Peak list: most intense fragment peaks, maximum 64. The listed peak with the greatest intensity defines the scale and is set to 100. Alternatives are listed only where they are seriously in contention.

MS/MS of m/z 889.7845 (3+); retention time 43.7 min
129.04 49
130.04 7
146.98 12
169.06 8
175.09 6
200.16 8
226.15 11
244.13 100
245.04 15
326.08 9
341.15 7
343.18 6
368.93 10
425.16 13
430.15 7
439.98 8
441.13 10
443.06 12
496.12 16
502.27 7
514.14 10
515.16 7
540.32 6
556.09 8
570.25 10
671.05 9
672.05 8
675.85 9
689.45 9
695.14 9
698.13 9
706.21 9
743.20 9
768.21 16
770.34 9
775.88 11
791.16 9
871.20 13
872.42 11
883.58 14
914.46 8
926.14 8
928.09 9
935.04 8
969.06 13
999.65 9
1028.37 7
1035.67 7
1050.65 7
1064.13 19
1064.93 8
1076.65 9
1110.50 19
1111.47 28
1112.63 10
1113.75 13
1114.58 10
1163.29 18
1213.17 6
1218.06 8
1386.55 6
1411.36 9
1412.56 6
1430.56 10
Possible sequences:
#1 [-17.0265]-QETTAEKQETQTAKPVEDEVVVPK (prob. 0.99)
Modifications: cyclisation to pyroglutamate on the N-terminus; Chemical formula: C114H187N29O44; Calculated monoisotopic mass: 2666.3287 Da; Share of listed intensity explained: 50%; Bonds covered: 12 of 23; Observed mass: 2666.332 Da; Order taken from the database: Q1-T4, K7-E9, T10-K14, P15-V16, E17-D18
Fragment ions: y1 (146.98); y2 (244.13); y3 (343.18); y8 (914.46); y10 (1110.50); y18^3+ (675.85); b4 (443.06); b5 (514.14); b9 (1028.37); b18^2+ (999.65); b19^2+ (1064.13); b20^2+ (1113.75); y1-H2O (129.04); y2-H2O (226.15); y3-NH3 (326.08); b5-H2O (496.12); b10-H2O (1111.47); y4-NH3 or b4-H2O (425.16); b13-H2O^2+ or y13^2+ (706.21); b21^2+ or y21^2+ (1163.29); b10-H2O isotope (1112.63)

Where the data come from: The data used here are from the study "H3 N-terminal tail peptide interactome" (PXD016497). The sample was prepared from Xenopus laevis. The sample: material: egg extract; extract: biotinylated H3.3 N-terminal tail peptide pull-down, streptavidin beads. The digestion used trypsin. Spectra were acquired by HCD fragmentation; the instrument was Orbitrap Fusion. Fragment tolerance: 0.5 m/z.